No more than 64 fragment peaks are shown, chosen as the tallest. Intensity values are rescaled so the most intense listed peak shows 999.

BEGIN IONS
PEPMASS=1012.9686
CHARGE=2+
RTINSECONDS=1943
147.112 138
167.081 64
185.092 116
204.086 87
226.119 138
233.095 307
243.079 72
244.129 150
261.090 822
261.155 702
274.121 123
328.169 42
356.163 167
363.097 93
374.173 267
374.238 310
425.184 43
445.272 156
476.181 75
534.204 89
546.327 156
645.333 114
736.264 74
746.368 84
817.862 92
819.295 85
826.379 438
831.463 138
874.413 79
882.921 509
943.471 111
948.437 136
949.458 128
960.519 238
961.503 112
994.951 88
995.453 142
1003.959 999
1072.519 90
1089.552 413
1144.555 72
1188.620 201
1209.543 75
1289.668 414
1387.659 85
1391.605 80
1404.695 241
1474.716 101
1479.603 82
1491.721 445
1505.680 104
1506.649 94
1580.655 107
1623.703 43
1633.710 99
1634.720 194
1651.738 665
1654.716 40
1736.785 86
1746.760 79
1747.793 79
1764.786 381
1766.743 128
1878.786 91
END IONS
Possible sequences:
1. EMIC[Carbamidomethyl]SDTVEERETALNK: 99%
Mass error: +1.8 ppm
Backbone bonds with an ion: 15 of 16
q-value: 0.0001
Measured neutral mass: 2023.923 Da
Peak labels:
147.11 → y1
233.10 → a2
243.08 → b2-H2O
244.13 → y2-NH3
261.09 → b2
261.16 → y2
274.12 → IC[Carbamidomethyl] internal
356.16 → b3-H2O
363.10 → C[Carbamidomethyl]SD internal
374.17 → b3
374.24 → y3
445.27 → y4
476.18 → IC[Carbamidomethyl]SD internal
534.20 → b4
546.33 → y5
645.33 → y11²⁺
736.26 → b6
746.37 → y13²⁺
817.86 → y14-NH3²⁺
819.30 → b7-H2O
826.38 → y14²⁺
831.46 → y7
874.41 → y15-NH3²⁺
882.92 → y15²⁺
943.47 → y8-NH3
948.44 → y16²⁺
960.52 → y8
1003.96 → precursor-H2O²⁺
1072.52 → y9-NH3
1089.55 → y9
1188.62 → y10
1289.67 → y11
1387.66 → y12-NH3
1404.70 → y12
1474.72 → y13-NH3
1479.60 → b12
1491.72 → y13
1580.66 → b13
1634.72 → y14-NH3
1651.74 → y14
1736.79 → a15
1746.76 → b15-H2O
1747.79 → y15-NH3
1764.79 → b15

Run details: The peptides come from proteins digested with trypsin.